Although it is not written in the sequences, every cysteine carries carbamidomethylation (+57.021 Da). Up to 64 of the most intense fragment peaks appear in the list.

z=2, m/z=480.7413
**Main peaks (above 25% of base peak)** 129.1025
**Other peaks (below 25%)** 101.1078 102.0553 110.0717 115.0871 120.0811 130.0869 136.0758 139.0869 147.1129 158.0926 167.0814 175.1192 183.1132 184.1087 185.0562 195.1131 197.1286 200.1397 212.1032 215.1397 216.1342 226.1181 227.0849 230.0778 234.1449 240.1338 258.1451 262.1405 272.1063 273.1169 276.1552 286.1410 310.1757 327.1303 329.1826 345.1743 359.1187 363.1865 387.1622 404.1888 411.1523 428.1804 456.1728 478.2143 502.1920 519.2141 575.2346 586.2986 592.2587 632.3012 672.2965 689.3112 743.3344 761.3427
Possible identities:
#1 AKELDNDR (confidence 99%)
Formula: C38H65N13O16
Theoretical neutral mass: 959.4672 Da
Precursor mass error: +0.9 ppm
Matched intensity: 24%
Bond coverage: 5 of 7
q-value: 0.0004
Protein's organism: Drosophila melanogaster
Annotated peaks: {"101.1078": "imm. K", "102.0553": "imm. E", "158.0926": "y1-NH3", "175.1192": "y1", "183.1132": "b2-NH3", "200.1397": "b2", "273.1169": "y2-NH3", "329.1826": "b3", "387.1622": "y3-NH3", "404.1888": "y3", "502.1920": "y4-NH3", "519.2141": "y4", "632.3012": "y5", "743.3344": "y6-H2O", "761.3427": "y6"}

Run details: organism=Drosophila melanogaster. Sample conditions: extract: affinity pull-down. Proteins were subjected to digestion with trypsin. These are HCD spectra acquired on Q Exactive.